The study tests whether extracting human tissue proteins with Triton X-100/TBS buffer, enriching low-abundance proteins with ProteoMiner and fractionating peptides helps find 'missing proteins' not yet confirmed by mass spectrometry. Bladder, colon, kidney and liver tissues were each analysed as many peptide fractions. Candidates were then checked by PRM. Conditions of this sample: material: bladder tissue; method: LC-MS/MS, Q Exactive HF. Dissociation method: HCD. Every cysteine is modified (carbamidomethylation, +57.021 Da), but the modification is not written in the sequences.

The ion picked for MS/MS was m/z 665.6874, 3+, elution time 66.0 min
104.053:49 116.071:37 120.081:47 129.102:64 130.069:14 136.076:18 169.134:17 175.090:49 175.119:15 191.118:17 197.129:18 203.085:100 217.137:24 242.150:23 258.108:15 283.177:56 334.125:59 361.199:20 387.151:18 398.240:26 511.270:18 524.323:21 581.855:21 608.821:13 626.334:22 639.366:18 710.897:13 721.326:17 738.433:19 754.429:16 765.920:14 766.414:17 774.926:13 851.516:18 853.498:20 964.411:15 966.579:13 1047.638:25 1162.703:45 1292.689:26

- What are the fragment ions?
  116.071: y1 +P
398.240: y4 +PGK
626.334: y6 +PM
754.429: y7 +K
853.498: y8 +V
966.579: y9 +I
1162.703: y11 +PV
581.855: y11++
710.897: y13++ +EE
774.926: y14++ +Q
203.085: b2 +MA
334.125: b3 +M
283.177: y3-H2O
765.920: y14-H2O++
766.414: y14-NH3++
175.090: a2
169.134: int PV-CO
197.129: int PV
242.150: int LQ
258.108: int QE
387.151: int QEE
511.270: int PMPGK
104.053: imm(M)

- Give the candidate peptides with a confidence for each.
  1. MAMLQEEPVIVKPMPGKP 99%

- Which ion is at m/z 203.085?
  m/z 203.085, ion b2, the first 2 residues (MA), charge 1+.

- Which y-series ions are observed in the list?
  y1, y4, y6, y7, y8, y9, y11, y13 and y14.